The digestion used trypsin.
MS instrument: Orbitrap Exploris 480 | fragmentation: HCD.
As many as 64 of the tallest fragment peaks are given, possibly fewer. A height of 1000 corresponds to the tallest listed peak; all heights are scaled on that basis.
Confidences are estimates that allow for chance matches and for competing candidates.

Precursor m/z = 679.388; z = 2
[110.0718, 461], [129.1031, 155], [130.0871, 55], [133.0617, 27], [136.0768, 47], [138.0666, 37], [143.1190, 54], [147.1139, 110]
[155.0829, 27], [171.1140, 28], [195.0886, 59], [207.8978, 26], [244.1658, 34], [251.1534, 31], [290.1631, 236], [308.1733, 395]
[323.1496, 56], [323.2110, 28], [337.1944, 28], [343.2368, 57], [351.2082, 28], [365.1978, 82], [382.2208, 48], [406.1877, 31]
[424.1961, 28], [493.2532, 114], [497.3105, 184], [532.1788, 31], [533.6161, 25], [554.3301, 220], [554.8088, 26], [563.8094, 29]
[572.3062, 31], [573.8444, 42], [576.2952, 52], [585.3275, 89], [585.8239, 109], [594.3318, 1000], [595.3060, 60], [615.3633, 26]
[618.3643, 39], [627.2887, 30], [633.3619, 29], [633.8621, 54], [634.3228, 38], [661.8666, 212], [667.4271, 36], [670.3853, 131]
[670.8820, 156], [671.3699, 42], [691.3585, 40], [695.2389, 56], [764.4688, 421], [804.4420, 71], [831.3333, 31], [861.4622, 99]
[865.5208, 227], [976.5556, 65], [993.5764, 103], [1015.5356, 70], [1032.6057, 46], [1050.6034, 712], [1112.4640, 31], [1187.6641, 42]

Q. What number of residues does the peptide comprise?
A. Its length is 14 residues.

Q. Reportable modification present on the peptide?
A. No.

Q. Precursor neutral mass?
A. 1356.761 Da, obtained as 2 × (m/z − 1.00728).

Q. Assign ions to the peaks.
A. 147.1139 y1; 343.2368 y3; 497.3105 y5; 554.3301 y6; 667.4271 y7; 764.4688 y8; 865.5208 y9; 993.5764 y10; 1050.6034 y11; 1187.6641 y12; 594.3318 y12²⁺; 171.1140 b2; 308.1733 b3; 365.1978 b4; 493.2532 b5; 691.3585 b7; 804.4420 b8; 861.4622 b9; 1015.5356 b11; 129.1031 y1-H2O; 130.0871 y1-NH3; 976.5556 y10-NH3; 1032.6057 y11-H2O; 585.3275 y12-H2O²⁺; 585.8239 y12-NH3²⁺; 290.1631 b3-H2O; 576.2952 b6-H2O; 143.1190 a2; 670.3853 p-H2O²⁺; 670.8820 p-NH3²⁺; 155.0829 internal-GP; 195.0886 internal-HG; 251.1534 internal-LH; 323.1496 internal-HGQ; 424.1961 internal-HGQT; 110.0718 immonium H

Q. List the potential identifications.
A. GLHGQTPLGPGPVK
Assignment confidence: 0.99